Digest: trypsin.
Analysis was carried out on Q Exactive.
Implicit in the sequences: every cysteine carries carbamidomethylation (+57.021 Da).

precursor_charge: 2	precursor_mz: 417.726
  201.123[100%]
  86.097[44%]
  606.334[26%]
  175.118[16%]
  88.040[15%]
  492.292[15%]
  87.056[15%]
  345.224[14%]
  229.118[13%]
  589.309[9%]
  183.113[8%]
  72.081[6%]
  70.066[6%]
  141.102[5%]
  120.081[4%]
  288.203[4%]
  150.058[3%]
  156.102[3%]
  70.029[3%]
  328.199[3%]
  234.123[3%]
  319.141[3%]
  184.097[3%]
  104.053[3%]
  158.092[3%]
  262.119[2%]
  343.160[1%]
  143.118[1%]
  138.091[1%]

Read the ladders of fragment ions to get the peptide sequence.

At charge 2+, a precursor m/z of 417.726 gives a neutral mass of 833.437 Da.

The y series goes from the C-terminus, and its starting value is water plus a proton (19.018):
y1 175.118: +156.100 = R
y2 288.203: +113.085 = L/I
y3 345.224: +57.021 = G
y4 492.292: +147.068 = F
y5 606.334: +114.042 = N
Step from the final y ion to the whole peptide (MH+): 228.11 = a mass that would fit D + L/I, or E + V, or M + P

b ions read from the N-terminal end; the starting point is a proton (1.007):
b2 229.118: +228.111 = a mass that would fit D + L/I, or E + V, or M + P
b3 343.160: +114.042 = N

What the steps support is [228.111 Da]NFGLR; they leave the rest open. L is written for L/I.

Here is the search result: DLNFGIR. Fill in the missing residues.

- DL: calculated 228.111, observed 228.111
The whole peptide comes to 833.440 Da, against 833.437 measured.

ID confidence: 99%
Peaks accounted for: Imm-L/I at 86.097, Imm-N at 87.056, a1 at 88.040, Imm-F at 120.081, y1-NH3 at 158.092, y1 at 175.118, a2 at 201.123, b2 at 229.118, int(NF-CO) at 234.123, int(NF) at 262.119, y2 at 288.203, int(NFG) at 319.141, y3-NH3 at 328.199, b3 at 343.160, y3 at 345.224, y4 at 492.292, y5-NH3 at 589.309, y5 at 606.334